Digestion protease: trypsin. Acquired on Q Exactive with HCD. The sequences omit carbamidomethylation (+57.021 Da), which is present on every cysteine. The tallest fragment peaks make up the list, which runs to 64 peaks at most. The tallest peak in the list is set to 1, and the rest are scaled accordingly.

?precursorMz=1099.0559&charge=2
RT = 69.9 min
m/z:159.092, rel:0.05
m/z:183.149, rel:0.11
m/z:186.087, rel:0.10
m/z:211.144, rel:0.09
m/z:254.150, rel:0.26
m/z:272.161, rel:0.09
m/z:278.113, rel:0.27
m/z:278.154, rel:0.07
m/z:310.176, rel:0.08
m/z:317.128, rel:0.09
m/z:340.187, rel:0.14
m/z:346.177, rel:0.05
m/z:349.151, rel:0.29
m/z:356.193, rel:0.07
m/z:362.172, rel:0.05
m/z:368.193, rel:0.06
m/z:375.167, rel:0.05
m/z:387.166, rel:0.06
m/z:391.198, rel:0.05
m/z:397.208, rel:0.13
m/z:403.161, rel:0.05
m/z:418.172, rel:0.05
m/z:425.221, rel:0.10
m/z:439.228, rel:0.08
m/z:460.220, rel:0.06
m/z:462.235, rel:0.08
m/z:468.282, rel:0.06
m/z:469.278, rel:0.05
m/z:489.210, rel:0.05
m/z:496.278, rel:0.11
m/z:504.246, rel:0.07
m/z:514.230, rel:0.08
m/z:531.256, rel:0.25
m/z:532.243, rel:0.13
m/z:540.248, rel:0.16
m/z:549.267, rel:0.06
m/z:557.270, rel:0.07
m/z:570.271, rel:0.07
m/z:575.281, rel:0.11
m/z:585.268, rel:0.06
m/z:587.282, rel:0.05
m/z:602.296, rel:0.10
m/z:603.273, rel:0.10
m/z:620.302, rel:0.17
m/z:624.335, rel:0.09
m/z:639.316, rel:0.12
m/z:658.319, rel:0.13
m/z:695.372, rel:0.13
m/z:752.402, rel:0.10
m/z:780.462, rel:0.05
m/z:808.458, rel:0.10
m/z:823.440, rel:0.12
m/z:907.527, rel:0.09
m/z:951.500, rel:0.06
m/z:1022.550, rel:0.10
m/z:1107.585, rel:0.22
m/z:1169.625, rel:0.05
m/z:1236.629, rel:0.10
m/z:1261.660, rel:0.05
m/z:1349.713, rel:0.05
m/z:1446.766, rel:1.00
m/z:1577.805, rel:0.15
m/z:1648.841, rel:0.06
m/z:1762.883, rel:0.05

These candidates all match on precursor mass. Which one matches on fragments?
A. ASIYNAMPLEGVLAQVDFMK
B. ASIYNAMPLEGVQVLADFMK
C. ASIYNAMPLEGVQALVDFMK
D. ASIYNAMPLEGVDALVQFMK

C, ASIYNAMPLEGVQALVDFMK. Matched b and y ions stand at 15 for A, 15 for B, 17 for C and 13 for D.

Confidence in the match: 99%
Matched peaks: 1446.766 -> y(13), 349.151 -> int(YNA), 278.113 -> int(YN), 254.150 -> b(3)-H2O, 531.256 -> b(5)-H2O, 1107.585 -> y(10), 620.302 -> b(6), 540.248 -> y(4), 1577.805 -> y(14), 340.187 -> int(PLE), 397.208 -> int(PLEG), 532.243 -> b(5)-NH3, 639.316 -> y(5), 823.440 -> y(7), 496.278 -> int(PLEGV), 183.149 -> int(PL-CO), 603.273 -> b(6)-NH3, 602.296 -> b(6)-H2O, 1236.629 -> y(11), 186.087 -> int(NA), 425.221 -> y(3), 752.402 -> y(6), 211.144 -> int(PL), 272.161 -> b(3), 317.128 -> int(NAM), 624.335 -> int(PLEGVQ), 462.235 -> int(IYNA), 278.154 -> y(2), 356.193 -> int(GVQA), 1648.841 -> y(15), 549.267 -> b(5), 951.500 -> y(8), 1762.883 -> y(16), 391.198 -> int(IYN), 1349.713 -> y(12), 362.172 -> int(VDF)